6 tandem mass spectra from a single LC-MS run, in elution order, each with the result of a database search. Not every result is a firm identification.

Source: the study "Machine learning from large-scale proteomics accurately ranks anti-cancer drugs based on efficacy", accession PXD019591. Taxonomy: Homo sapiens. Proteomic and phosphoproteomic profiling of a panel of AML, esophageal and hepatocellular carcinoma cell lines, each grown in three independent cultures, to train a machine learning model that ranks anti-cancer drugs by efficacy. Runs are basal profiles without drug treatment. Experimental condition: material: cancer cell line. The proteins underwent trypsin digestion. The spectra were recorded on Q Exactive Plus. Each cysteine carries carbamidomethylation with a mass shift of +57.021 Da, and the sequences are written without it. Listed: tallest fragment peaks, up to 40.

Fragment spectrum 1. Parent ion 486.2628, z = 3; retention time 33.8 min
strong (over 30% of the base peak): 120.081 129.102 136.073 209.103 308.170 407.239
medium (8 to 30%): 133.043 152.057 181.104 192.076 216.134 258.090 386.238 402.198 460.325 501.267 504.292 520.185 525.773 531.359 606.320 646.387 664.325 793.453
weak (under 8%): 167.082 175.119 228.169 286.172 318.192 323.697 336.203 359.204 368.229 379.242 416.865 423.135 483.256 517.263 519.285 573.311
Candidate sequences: unassigned
Measured neutral mass: 1455.767 Da

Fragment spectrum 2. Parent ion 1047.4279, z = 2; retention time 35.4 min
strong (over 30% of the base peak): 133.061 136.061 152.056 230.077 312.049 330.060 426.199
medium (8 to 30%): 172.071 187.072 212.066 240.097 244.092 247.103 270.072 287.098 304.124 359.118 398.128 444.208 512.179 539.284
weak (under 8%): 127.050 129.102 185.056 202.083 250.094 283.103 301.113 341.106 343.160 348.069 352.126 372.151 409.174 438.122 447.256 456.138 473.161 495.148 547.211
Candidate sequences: unknown
Measured neutral mass: 2092.841 Da

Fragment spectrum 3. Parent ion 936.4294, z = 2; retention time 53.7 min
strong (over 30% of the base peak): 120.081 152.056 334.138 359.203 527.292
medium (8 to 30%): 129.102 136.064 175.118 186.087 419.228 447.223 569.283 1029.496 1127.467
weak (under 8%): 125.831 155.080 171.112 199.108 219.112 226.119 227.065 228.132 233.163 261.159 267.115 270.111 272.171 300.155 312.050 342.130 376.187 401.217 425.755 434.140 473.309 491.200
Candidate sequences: unassigned
Measured neutral mass: 1870.844 Da

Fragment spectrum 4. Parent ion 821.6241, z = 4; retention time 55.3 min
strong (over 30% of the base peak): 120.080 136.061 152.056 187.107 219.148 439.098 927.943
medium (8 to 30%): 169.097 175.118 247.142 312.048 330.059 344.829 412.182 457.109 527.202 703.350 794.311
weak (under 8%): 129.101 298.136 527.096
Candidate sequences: unassigned
Measured neutral mass: 3282.467 Da

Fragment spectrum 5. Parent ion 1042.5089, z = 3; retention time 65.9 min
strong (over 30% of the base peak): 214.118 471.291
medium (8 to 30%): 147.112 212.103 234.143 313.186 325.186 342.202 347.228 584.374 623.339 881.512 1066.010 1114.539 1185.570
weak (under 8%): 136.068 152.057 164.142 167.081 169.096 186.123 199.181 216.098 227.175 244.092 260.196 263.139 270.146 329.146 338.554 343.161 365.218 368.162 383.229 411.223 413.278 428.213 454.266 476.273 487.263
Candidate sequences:
  EIS(+79.97)SMEKLHHPNIIRLYEVVET(+79.97)LSK, 0.20
  EISS(+79.97)MEKLHHPNIIRLYEVVET(+79.97)LSK, 0.20
  EISSMEKLHHPNIIRLY(+79.97)EVVET(+79.97)LSK, 0.05
These differ only in where the modification sits.
Measured neutral mass: 3124.505 Da
Assignments (first sequence): 147.112 [y1], 234.143 [y2], 329.146 [y5 2+], 347.228 [y3], 428.213 [y7 2+], 1185.570 [b19 2+]

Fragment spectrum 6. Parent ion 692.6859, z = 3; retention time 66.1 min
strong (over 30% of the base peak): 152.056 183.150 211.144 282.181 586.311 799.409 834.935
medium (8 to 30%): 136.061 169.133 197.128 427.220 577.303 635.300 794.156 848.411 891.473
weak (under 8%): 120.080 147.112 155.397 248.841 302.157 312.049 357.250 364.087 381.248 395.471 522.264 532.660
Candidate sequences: not identified
Measured neutral mass: 2075.036 Da